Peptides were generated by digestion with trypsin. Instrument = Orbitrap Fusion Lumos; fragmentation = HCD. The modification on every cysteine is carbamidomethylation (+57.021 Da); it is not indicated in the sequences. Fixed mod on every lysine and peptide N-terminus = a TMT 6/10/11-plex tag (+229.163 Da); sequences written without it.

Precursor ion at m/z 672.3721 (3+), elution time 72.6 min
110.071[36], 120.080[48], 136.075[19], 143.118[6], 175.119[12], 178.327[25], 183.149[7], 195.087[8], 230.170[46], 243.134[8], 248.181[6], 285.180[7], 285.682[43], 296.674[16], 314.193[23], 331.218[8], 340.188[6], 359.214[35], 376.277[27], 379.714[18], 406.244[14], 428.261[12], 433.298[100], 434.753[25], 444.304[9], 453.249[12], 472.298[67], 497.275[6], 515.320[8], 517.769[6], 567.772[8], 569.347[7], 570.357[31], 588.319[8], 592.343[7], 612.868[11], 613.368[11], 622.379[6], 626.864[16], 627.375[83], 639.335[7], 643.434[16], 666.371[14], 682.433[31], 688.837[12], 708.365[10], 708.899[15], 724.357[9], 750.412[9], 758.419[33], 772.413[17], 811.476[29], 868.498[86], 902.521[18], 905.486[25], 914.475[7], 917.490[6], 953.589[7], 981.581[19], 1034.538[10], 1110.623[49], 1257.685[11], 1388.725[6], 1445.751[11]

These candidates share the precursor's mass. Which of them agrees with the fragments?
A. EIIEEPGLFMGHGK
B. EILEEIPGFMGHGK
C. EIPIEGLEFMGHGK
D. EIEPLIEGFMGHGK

C, i.e. EIPIEGLEFMGHGK. Per candidate, the matched b and y ions number 17 for A, 17 for B, 24 for C and 18 for D.

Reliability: firm, 99%
Matched peaks:
immonium H: 110.071
immonium F: 120.080
int. GH: 195.087
tag ion: 230.170
int. IE: 243.134
y3++: 285.682
y4++: 314.193
a1: 331.218
int. PIE: 340.188
b1: 359.214
y1: 376.277
y5++: 379.714
y2: 433.298
a2: 444.304
y6++: 453.249
b2: 472.298
y7++: 517.769
b3: 569.347
y3: 570.357
y4: 627.375
int. PIEGLE: 639.335
p-H2O+++: 666.371
b4: 682.433
y5: 758.419
y12++: 772.413
b5: 811.476
b6: 868.498
y6: 905.486
a7: 953.589
b7: 981.581
y7: 1034.538
b8: 1110.623
b9: 1257.685
b10: 1388.725
b11: 1445.751